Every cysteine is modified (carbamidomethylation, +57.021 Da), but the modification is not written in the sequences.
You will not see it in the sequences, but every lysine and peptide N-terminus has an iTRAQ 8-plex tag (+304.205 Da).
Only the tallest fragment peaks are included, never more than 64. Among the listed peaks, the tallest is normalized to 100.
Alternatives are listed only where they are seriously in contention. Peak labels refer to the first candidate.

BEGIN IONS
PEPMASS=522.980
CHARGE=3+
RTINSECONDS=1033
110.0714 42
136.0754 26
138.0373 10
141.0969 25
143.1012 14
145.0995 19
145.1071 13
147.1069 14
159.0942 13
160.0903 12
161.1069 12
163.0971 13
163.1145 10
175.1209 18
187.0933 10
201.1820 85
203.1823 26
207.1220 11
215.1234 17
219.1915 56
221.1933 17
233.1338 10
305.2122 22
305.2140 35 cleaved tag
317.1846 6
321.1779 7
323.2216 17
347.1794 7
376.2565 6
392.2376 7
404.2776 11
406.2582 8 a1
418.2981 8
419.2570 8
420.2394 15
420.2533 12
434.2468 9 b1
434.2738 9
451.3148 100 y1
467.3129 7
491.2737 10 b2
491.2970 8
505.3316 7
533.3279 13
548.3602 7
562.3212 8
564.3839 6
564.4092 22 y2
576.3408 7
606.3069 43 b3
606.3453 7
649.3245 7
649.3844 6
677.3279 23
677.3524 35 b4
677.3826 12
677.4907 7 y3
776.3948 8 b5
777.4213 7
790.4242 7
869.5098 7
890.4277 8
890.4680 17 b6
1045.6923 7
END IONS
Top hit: EGDAVNLLK
Conf.: 99%
Elemental formula: C55[13C]14H119N17[15N]2O21 | Monoisotopic mass: 1565.9238 Da | Matched intensity: 28% | Bonds covered: 8 of 8 | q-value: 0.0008 | Measured neutral mass: 1565.918 Da

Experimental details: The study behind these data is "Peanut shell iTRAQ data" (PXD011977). Origin (species): Arachis hypogaea. Sample conditions: run type: fraction series; material: shell; extract: high-pH reversed-phase peptide fraction; itraq channels: mixed treatment conditions. The digestion used trypsin. Spectrometer: TripleTOF 5600.